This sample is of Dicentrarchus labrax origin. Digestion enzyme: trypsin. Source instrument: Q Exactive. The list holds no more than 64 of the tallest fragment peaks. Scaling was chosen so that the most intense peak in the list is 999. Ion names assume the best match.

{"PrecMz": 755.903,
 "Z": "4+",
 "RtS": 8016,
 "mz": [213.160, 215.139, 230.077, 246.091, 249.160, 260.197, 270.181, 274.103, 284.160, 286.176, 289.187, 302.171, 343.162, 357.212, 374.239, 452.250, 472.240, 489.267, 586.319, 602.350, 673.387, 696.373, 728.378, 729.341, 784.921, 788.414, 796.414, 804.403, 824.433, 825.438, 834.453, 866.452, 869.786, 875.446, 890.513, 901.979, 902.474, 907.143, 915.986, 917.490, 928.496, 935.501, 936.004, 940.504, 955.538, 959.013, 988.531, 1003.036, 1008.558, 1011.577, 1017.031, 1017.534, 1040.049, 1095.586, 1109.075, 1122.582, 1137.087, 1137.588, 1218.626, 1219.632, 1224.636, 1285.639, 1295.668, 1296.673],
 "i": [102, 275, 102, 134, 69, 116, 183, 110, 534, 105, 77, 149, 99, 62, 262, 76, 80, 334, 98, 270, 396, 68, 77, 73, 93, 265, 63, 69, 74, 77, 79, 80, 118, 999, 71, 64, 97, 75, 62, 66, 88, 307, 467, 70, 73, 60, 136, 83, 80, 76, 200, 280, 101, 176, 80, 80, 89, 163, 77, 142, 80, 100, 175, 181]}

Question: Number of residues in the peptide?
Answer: Its length is 27 residues.

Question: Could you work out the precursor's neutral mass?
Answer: The expression (m/z − 1.00728) × 4 evaluates to 3019.583 Da.

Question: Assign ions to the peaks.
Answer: 260.197: y2 +IK, 374.239: y3 +N, 489.267: y4 +D, 602.350: y5 +I, 673.387: y6 +A, 788.414: y7 +D, 875.446: y8 +S, 988.531: y9 +L, 901.979: y16++, 1040.049: y18++ +YI, 1137.087: y20++ +GH, 1218.626: y21++ +Y, 907.143: y24+++ +LGL, 302.171: b3 +TTV, 935.501: b17++, 1017.031: b18++ +Y, 357.212: y3-NH3, 472.240: y4-NH3, 284.160: b3-H2O, 213.160: internal VL, 230.077: internal DN, 270.181: internal VLG, 274.103: internal SDA, 343.162: internal IDN, 902.474: y16++ iso1, 936.004: b17++ iso1, 1017.534: b18++ iso1, 1137.588: y20++ iso1

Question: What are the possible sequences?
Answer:
  TTVLGLYGHYIRPQVGNYLSDAIDNIK | 0.99

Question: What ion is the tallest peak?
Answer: The ion at m/z 875.446 is y8, corresponding to the last 8 residues (SDAIDNIK), charge 1+.

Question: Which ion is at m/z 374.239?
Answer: Peak at m/z 374.239, assigned y3: the last 3 residues (NIK), charge 1+.